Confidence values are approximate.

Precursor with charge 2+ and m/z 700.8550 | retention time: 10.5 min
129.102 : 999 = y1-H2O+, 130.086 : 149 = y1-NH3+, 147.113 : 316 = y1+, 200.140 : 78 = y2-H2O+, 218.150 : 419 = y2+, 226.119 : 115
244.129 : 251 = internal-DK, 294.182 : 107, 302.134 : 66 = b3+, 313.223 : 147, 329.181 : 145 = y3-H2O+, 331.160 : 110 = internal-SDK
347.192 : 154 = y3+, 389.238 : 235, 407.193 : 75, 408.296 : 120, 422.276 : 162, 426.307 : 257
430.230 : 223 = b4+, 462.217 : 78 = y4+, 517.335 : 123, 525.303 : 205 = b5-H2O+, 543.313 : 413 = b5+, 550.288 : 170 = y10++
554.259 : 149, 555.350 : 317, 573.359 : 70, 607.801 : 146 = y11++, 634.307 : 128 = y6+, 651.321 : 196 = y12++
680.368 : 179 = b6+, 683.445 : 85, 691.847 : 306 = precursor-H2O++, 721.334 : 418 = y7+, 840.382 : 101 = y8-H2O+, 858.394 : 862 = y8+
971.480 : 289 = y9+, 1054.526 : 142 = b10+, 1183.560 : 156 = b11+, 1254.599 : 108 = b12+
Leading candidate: VSDKIHSTADEAK
ID confidence: 99%
Modified residues: none
Molecular formula: C58H97N17O23
Calculated mass: 1399.6943 Da
Precursor mass error: +0.8 ppm
Cleavages seen: 11 of 12
Neutral mass: 1399.695 Da
Residues whose order the peaks leave open: T8-A9

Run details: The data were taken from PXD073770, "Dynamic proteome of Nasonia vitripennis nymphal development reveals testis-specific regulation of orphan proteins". Sample organism: Nasonia vitripennis. Protease for the digest: trypsin. The spectra were recorded on Q Exactive HF.